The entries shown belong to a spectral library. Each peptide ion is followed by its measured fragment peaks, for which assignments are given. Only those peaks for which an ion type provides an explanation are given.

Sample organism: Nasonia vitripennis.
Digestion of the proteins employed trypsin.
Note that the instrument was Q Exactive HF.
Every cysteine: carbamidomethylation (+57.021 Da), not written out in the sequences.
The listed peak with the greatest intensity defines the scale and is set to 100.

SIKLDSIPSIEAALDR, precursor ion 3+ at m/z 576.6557
- 157.096	10.41% "int PS-CO"
- 157.133	9.87% "int AL-CO"
- 167.081	23.04% "int PS-H2O"
- 173.128	36.58% "a2+"
- 175.118	70.64% "y1+"
- 185.091	18.52% "int PS"
- 185.128	15.34% "int AL"
- 201.123	77.24% "b2+"
- 215.138	28.39% "int IE-CO"
- 229.118	23.85% "int LD"
- 243.133	21.88% "int IE"
- 290.144	18.49% "y2+"
- 403.227	23.55% "y3+"
- 462.265	8.93% "b9-H2O++"
- 474.266	51.04% "y4+"
- 486.259	47.42% "y9++"
- 529.332	9.33% "a5+"
- 539.317	9.67% "b5-H2O+"
- 545.301	79.90% "y5+"
- 557.327	49.75% "b5+"
- 644.365	37.29% "b6+"
- 674.345	100.00% "y6+"
- 757.443	44.94% "b7+"
- 787.432	36.72% "y7+"
- 874.462	52.73% "y8+"
- 923.519	16.15% "b9-H2O+"
- 953.506	8.84% "y9-H2O+"
- 971.513	47.45% "y9+"
Match confidence: high, 99%

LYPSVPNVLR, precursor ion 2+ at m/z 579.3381
- 86.097	100.00% "imm(L/I)"
- 87.056	10.94% "imm(N)"
- 136.075	35.47% "imm(Y)"
- 175.118	15.70% "y1+"
- 249.159	20.02% "a2+"
- 266.148	10.96% "int PSV-H2O"
- 277.154	4.62% "b2+"
- 284.159	4.53% "int PSV"
- 441.264	21.55% "y8++"
- 598.365	32.25% "y5+"
- 697.431	5.98% "y6+"
- 784.468	8.45% "y7+"
- 881.519	26.42% "y8+"
Match confidence: high, 99%

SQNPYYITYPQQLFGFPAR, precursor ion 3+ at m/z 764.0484
- 175.119	11.00% "y1+"
- 198.123	6.18% "int PQ-CO"
- 199.071	8.14% "b2-NH3+"
- 216.097	38.89% "b2+"
- 226.118	38.06% "int PQ"
- 233.128	8.51% "int PY-CO"
- 261.123	17.97% "int PY"
- 313.115	7.44% "b3-NH3+"
- 326.181	11.22% "y3-NH3+"
- 330.140	15.16% "b3+"
- 343.208	37.08% "y3+"
- 354.176	44.92% "int PQQ"
- 375.166	9.23% "int NPY"
- 424.186	23.49% "int PYY"
- 467.261	10.78% "int PQQL"
- 490.279	13.17% "y4+"
- 517.240	4.54% "int YPQQ"
- 537.271	10.19% "int PYYI"
- 547.297	69.14% "y5+"
- 562.259	4.54% "a5+"
- 573.228	5.51% "b5-NH3+"
- 580.813	37.45% "y10++"
- 590.251	8.95% "b5+"
- 662.342	7.76% "y11++"
- 694.366	100.00% "y6+"
- 735.315	4.34% "b6-H2O+"
- 736.288	12.23% "b6-NH3+"
- 753.316	16.69% "b6+"
- 807.450	52.05% "y7+"
- 866.404	9.85% "b7+"
- 918.486	9.14% "y8-NH3+"
- 935.508	55.32% "y8+"
- 949.435	8.77% "b8-H2O+"
- 967.441	6.93% "b8+"
- 1046.537	7.15% "y9-NH3+"
- 1063.562	13.71% "y9+"
- 1112.502	5.47% "b9-H2O+"
- 1130.505	6.95% "b9+"
- 1143.591	6.67% "y10-NH3+"
- 1160.619	85.01% "y10+"
- 1323.681	10.59% "y11+"
- 1424.729	12.79% "y12+"
Match confidence: high, 99%

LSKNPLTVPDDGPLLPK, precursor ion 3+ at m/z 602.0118
- 129.102	37.79% "y1-H2O+"
- 130.086	12.20% "y1-NH3+"
- 147.112	17.22% "y1+"
- 173.128	21.24% "a2+"
- 183.112	10.17% "b2-H2O+"
- 185.092	9.95% "int PD-CO"
- 199.181	10.28% "int LL-CO"
- 201.123	49.15% "b2+"
- 213.088	18.85% "int PD"
- 215.138	8.92% "int LT"
- 226.155	10.33% "y2-H2O+"
- 227.175	9.27% "int LL"
- 244.165	57.28% "y2+"
- 368.719	9.34% "b7-H2O++"
- 443.260	14.07% "b4+"
- 476.260	99.66% "y9++"
- 540.312	8.93% "b5+"
- 624.411	19.58% "y6+"
- 653.395	10.07% "b6+"
- 736.435	27.76% "b7-H2O+"
- 739.431	26.51% "y7+"
- 754.444	21.59% "b7+"
- 835.494	11.91% "b8-H2O+"
- 853.510	13.54% "b8+"
- 854.465	27.20% "y8+"
- 951.512	100.00% "y9+"
Match confidence: high, 99%